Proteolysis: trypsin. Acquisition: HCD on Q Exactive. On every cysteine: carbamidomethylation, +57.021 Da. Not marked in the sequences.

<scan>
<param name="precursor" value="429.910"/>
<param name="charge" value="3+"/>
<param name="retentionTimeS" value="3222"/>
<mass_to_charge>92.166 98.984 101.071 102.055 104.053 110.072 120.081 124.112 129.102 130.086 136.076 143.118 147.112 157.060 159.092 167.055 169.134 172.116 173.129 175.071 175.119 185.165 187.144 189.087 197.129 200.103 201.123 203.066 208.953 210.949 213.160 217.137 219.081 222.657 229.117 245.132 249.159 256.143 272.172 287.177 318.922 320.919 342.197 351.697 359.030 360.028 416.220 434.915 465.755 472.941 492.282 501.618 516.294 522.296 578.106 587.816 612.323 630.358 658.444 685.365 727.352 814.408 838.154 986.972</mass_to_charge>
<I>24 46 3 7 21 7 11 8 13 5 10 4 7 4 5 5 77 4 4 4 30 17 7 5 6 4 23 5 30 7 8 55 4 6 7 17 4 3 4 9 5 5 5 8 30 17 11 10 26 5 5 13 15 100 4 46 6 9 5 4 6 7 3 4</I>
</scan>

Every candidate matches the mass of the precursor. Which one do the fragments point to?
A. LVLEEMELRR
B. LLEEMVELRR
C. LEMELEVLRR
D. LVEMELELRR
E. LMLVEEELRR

LMLVEEELRR, choice E. Counting the matched b and y ions gives 5 for A, 4 for B, 3 for C, 6 for D and 9 for E.

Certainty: 99%
Annotation:
ion	m/z
y1	175.119
y3²⁺	222.657
y4²⁺	287.177
y5²⁺	351.697
y6²⁺	416.220
y7²⁺	465.755
y8²⁺	522.296
y9²⁺	587.816
b2	245.132
y5-NH3	685.365
y6-NH3	814.408
a2	217.137
Imm-E	102.055
Imm-M	104.053